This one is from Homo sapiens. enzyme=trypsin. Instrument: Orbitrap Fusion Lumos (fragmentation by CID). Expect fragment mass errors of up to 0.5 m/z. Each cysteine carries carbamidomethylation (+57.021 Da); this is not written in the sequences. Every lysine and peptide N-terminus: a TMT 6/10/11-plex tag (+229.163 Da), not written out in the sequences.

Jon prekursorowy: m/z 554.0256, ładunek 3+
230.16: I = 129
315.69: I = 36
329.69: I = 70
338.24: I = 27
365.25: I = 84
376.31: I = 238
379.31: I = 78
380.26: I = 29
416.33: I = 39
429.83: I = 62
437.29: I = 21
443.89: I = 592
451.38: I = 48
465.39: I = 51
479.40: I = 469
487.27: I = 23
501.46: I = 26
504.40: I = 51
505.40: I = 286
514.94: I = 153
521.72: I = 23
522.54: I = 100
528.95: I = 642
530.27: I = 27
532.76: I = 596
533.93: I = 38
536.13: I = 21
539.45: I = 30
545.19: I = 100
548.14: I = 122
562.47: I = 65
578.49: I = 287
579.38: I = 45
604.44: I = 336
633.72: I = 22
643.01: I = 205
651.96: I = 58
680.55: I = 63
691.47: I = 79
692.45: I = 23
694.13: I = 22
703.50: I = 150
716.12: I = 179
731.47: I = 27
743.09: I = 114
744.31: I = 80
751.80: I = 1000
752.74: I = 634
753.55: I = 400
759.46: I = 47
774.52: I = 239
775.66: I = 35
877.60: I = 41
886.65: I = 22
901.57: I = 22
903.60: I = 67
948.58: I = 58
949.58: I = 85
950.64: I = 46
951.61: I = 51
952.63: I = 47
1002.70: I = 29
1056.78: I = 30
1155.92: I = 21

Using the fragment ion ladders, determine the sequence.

The precursor at m/z 554.0256 with charge 3+ has a neutral mass of 1659.055 Da.

Stepping through the y ions from the C-terminus, beginning from water plus a proton (19.018):
y1 376.31: +357.29 = K(+229.16)
y2 505.40: +129.09 = E
y3 604.44: +99.04 = V
y4 703.50: +99.06 = V
y5 774.52: +71.02 = A
y6 903.60: +129.08 = E
y7 1002.70: +99.10 = V
How far from the last y ion to MH+? 657.36 = possibly A + K(+229.16), after taking off the terminal +229.16 (order not shown)

Stepping through the b ions from the N-terminus, beginning from a proton (1.007):
b? 886.65: +885.64 = a gap that this step does not resolve
b? 1056.78: +170.13 = possibly A + V, or G + L/I (order not shown)
b? 1155.92: +99.14 = V
MH+ minus water minus the last b ion: 486.13 = possibly E + K(+229.16) (order not shown)

From these steps alone: <gap 657.36>VEAVVEK.

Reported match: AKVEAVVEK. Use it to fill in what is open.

- (tmt)-AK(tmt): calculated 657.458, observed 657.36
Its calculated mass is 1659.054 Da, and the precursor gives 1659.055.

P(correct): 0.99
Ion assignments:
376.31: y1 +K
505.40: y2 +E
604.44: y3 +V
703.50: y4 +V
774.52: y5 +A
903.60: y6 +E
1002.70: y7 +V
680.55: y8 2+ +K
886.65: b4
443.89: b4 2+
479.40: b5 2+ +A
1056.78: b6 +V
528.95: b6 2+
1155.92: b7 +V
578.49: b7 2+
643.01: b8 2+ +E
548.14: parent-H2O 3+
775.66: y5 isotope